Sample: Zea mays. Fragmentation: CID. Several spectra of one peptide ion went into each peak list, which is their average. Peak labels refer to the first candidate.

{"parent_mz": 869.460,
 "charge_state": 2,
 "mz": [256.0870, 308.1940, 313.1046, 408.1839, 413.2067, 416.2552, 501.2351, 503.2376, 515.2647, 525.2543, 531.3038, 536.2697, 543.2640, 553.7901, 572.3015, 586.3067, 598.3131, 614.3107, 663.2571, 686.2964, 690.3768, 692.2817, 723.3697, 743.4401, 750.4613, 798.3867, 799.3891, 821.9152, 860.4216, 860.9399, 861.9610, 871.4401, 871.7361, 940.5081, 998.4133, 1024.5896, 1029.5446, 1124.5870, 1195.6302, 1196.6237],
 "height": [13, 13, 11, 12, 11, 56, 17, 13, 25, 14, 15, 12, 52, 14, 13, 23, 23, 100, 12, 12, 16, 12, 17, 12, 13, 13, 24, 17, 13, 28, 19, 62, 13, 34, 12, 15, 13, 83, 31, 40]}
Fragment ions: y3 = 416.2552; b6-H2O = 525.2543; b6 = 543.2640; y10-H2O++ = 553.7901; a7 = 586.3067; y11++ = 598.3131; b7 = 614.3107; b9 = 798.3867; precursor-NH3++ = 860.9399; y8 = 940.5081; y10 = 1124.5870; y11 = 1195.6302; y11 iso1 = 1196.6237
Peptide call: IN[Deamidated]GASVAPSPQEAVLQR [good]
Mods: deamidation on N2; Formula: C74H124N22O26; Monoisotopic mass: 1736.9057 Da; Intensity explained: 54%; Cleavages seen: 4 of 16